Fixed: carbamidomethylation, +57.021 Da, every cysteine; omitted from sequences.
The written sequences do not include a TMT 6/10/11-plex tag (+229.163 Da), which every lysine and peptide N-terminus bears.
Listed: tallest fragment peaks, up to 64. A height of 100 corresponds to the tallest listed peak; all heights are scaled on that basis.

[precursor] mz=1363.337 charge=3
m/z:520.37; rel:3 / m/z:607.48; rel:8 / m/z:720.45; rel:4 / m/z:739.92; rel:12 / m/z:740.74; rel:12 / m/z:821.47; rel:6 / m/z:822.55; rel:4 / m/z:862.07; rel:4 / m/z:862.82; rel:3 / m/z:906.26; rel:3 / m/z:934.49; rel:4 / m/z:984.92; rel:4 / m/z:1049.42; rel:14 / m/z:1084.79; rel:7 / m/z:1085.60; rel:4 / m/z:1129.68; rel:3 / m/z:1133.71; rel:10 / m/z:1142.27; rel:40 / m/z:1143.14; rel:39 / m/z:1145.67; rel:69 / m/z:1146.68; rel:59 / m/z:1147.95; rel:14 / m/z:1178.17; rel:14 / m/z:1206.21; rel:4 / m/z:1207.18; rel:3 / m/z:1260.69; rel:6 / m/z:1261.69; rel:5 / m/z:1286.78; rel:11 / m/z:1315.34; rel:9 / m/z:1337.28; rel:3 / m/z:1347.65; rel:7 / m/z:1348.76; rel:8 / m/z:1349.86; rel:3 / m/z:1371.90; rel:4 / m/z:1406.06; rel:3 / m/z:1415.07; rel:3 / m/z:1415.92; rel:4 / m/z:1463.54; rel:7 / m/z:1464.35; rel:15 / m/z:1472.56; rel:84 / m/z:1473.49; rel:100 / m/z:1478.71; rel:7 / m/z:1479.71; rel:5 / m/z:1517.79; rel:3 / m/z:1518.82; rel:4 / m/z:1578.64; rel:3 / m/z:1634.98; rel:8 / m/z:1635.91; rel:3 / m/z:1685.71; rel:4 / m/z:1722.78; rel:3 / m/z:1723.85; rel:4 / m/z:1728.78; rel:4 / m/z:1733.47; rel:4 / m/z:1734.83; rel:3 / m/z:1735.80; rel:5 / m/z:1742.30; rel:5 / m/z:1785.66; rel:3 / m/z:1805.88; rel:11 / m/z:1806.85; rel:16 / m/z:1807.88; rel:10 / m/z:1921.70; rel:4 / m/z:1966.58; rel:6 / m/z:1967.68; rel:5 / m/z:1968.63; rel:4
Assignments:
mz,ion
520.37,y3
607.48,y4
720.45,y5
821.47,y6
934.49,y7
1145.67,y9
1260.69,y10
1347.65,y11
1517.79,y13
1734.83,y15
1805.88,y16
1478.71,b9
739.92,b9^2
1722.78,b11
862.07,b11^2
1049.42,b15^2
1142.27,b17^2
1206.21,b19^2
1472.56,b24^2
1133.71,b17-17^2
822.55,y6 M+1
1146.68,y9 M+1
1261.69,y10 M+1
1479.71,b9 M+1
1723.85,b11 M+1
Peptide call: STSENKEEDMLSGTEADAGCGLSDPNLTLSSGK
Certainty: 99%
PTMs: only the fixed ones
Molecular formula: C159[13C]12H282N41[15N]3O66S2
Calculated mass: 4086.9818 Da
Share of listed intensity explained: 51%
Bonds covered: 15 of 32
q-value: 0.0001
Taxon: Mus musculus

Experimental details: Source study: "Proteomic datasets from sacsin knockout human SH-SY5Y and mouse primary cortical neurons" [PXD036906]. The sample derives from Mus musculus. Proteins were subjected to digestion with trypsin. Fragmentation used: CID. Low-resolution MS/MS; allow 0.5 m/z on fragment masses.